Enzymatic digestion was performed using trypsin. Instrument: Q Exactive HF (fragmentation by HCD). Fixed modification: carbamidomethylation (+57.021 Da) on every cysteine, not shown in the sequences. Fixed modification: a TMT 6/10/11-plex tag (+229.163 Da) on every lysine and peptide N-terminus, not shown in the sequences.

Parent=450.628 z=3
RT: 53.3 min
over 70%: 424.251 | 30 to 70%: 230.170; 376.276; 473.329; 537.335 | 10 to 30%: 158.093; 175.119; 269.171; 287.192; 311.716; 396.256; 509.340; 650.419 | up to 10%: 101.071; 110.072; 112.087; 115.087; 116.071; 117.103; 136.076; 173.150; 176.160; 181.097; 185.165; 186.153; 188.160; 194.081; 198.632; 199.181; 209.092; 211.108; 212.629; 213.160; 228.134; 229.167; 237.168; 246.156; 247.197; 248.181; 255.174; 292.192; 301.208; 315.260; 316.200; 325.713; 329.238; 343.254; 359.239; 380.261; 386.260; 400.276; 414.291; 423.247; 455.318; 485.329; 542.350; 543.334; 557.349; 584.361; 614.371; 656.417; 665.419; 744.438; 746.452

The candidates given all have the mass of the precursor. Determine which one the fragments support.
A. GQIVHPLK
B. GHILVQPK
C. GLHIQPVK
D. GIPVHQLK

B (GHILVQPK).

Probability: 0.98
Assigned peaks:
y1 +K: 376.28
y2 +P: 473.33
y2^2+: 237.17
b1 +G: 287.19
b2 +H: 424.25
b2^2+: 212.63
b3 +I: 537.34
b3^2+: 269.17
b4 +L: 650.42
b4^2+: 325.71
y2-H2O: 455.32
y3-NH3: 584.36
a2: 396.26
a3: 509.34
internal-LV-CO: 185.17
internal-LV: 213.16
internal-VQ: 228.13
imm Q: 101.07
imm H: 110.07
tag ion: 230.17